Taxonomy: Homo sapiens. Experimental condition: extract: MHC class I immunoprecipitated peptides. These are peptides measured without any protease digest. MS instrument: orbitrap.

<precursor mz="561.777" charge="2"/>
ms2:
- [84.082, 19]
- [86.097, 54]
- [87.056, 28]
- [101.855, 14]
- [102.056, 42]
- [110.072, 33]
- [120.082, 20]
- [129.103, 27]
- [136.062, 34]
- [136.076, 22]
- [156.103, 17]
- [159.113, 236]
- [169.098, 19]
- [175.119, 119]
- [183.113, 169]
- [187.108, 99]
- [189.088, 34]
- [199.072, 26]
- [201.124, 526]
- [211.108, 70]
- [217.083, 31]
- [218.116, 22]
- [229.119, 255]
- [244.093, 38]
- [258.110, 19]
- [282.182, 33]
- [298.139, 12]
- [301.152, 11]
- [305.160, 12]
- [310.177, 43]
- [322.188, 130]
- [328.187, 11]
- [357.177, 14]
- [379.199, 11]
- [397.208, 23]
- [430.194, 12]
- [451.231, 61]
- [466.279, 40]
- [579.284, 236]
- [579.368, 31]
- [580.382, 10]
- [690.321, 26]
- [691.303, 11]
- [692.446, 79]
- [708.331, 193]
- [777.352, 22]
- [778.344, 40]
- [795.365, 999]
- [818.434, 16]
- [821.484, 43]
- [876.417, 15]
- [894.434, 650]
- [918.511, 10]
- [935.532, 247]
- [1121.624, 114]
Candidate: EVVSEQEFR
Posterior probability: 0.99
Mods: none
Backbone bonds with an ion: 7 of 8
Source protein: Histone-lysine N-methyltransferase ASH1L (ASH1L, Q9NR48)
Protein positions: 2177-2185
Taxon: Homo sapiens
Measured neutral mass: 1121.539 Da
Order taken from the database: E1-V2
Annotation: 102.06 a1, 120.08 imm(F), 175.12 y1, 189.09 int SE-CO, 199.07 int SE-H2O, 201.12 a2, 211.11 b2-H2O, 217.08 int SE, 229.12 b2, 258.11 int EQ, 305.16 y2-NH3, 310.18 b3-H2O, 322.19 y2, 328.19 b3, 397.21 b4-H2O, 451.23 y3, 579.28 y4, 690.32 y5-H2O, 691.30 y5-NH3, 708.33 y5, 777.35 y6-H2O, 778.34 y6-NH3, 795.37 y6, 876.42 y7-H2O, 894.43 y7
Probably co-isolated: SVNELIYKR, charge 2, m/z 561.32; its peaks: 187.11 b2, 301.15 b3, 430.19 b4, 466.28 y3, 692.45 y5, 821.48 y6, 935.53 y7